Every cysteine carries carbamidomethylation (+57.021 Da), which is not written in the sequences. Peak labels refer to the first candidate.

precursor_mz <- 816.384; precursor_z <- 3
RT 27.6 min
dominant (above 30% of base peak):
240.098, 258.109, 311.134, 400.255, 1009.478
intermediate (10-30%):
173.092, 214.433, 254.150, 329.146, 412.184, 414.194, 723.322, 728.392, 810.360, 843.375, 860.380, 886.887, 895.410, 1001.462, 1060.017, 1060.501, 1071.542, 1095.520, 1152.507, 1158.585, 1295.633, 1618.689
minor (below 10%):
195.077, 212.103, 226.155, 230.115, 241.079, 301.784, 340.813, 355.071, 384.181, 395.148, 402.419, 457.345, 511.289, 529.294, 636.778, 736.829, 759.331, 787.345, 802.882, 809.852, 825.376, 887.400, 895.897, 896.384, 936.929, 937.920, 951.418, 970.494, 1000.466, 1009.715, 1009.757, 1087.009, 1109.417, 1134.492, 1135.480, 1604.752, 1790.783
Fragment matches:
- y(4), 400.255
- y(5) +E, 529.294
- y(7) +AQ, 728.392
- y(9) +NQ, 970.494
- y(10) +T, 1071.542
- y(11) +S, 1158.585
- y(12) +H, 1295.633
- y(15) +PPD, 1604.752
- y(15)^2, 802.882
- y(18)^2 +PCR, 1009.478
- y(20)^2 +AT, 1095.520
- b(2) +EQ, 258.109
- b(3) +A, 329.146
- b(7), 843.375
- b(10) +PPD, 1152.507
- b(15)^2, 860.380
- b(16) +A, 1790.783
- b(16)^2, 895.897
- y(5)-H2O, 511.289
- y(18)-H2O^2, 1000.466
- y(20)-NH3^2, 1087.009
- b(2)-H2O, 240.098
- b(2)-NH3, 241.079
- b(3)-H2O, 311.134
- b(4)-H2O, 412.184
- b(10)-H2O, 1134.492
- b(10)-NH3, 1135.480
- b(11)-NH3^2, 636.778
- b(14)-H2O^2, 787.345
- b(16)-H2O^2, 886.887
- b(17)-NH3^2, 951.418
- a(2), 230.115
- internal-AT, 173.092
- internal-PGV, 254.150
- internal-PCR, 414.194
- internal-PCRPPD, 723.322
Interpretation: EQATPCRPPDHSTNQAQEPGVK
P(correct): 99%
Alternatives: n/a
Modifications: only the fixed ones; Cleavages seen: 12 of 21; Protein match: Interphotoreceptor matrix proteoglycan 1 (Impg1, Q8R1W8); Protein positions: 745-766; Taxon: Mus musculus

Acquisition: The study covers Bos taurus and Mus musculus. Recorded for this sample: material: retina serial section; section number: 3. Digestion protease: trypsin. MS/MS on Q Exactive HF, fragmentation by HCD.